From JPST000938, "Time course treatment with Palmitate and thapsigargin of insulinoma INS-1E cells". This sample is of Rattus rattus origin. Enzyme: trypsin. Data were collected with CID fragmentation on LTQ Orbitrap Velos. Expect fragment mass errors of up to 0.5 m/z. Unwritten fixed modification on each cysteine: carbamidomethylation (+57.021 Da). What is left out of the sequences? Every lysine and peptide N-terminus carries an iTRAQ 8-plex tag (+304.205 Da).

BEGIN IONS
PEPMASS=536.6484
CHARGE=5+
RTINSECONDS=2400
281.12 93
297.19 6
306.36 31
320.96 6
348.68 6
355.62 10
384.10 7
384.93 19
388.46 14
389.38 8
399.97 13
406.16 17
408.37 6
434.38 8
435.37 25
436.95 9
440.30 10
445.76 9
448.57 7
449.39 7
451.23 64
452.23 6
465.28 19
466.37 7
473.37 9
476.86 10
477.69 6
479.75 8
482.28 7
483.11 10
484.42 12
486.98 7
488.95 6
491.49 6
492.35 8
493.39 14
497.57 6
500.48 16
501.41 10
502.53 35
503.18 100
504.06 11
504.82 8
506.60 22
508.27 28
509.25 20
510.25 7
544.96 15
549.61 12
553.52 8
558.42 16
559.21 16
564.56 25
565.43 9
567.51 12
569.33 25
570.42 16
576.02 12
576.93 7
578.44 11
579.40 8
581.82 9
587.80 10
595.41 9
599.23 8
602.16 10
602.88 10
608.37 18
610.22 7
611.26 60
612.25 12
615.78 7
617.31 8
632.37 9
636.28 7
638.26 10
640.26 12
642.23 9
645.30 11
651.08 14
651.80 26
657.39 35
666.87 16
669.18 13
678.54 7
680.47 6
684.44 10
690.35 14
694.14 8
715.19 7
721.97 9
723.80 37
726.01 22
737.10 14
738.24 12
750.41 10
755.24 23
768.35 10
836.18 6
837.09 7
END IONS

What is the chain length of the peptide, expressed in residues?
Length: 17 residues.

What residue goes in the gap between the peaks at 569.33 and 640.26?
A residue mass of 71.04, that of alanine (A), matches the observed gap of 70.93.

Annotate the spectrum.
451.23 is y1 | 611.26 is y2 | 723.80 is y9++ | 306.36 is y2++ | 569.33 is b2 | 755.24 is b4 | 406.16 is b1 | 666.87 is y8++ | 640.26 is b3 | 617.31 is b8++ | 452.23 is y1 isotope

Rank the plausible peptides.
* TYADYESVNECM[Oxidation]EGVCK (99%)

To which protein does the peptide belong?
Enhancer of rudimentary homolog (Erh, A0A8I6GLN9, Rattus norvegicus), residues 37 to 53.